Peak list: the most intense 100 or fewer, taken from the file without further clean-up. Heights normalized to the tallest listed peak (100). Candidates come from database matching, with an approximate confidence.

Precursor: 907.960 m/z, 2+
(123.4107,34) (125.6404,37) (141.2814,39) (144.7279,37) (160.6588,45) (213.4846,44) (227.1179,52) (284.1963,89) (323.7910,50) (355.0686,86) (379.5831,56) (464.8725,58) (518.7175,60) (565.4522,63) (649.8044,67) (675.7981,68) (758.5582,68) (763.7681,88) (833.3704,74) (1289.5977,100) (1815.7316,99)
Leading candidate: LVAELNQTLNNAEEEK [60%]; or another sequence or form [40%]
Measured neutral mass: 1813.905 Da
Fragment assignments:
y11 1289.60
b3 284.20
y7 833.37

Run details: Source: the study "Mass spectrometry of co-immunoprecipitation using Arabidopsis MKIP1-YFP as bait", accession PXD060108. The sample under study is from Arabidopsis thaliana. Soluble leaf proteins immunoprecipitated with anti-YFP µMACS beads; TCA precipitation, microwave trypsin digestion, optional Phoenix cleanup; nanoAcquity C18 90-min gradient, Q Exactive DDA top12 HCD; MaxQuant. Recorded for this sample: strain: Col-0; extract: anti-YFP co-immunoprecipitate. The peptides result from digestion with trypsin. Instrument for these spectra: Q Exactive. Processing: isotope clusters collapsed and converted to charge 1; other peaks left as measured.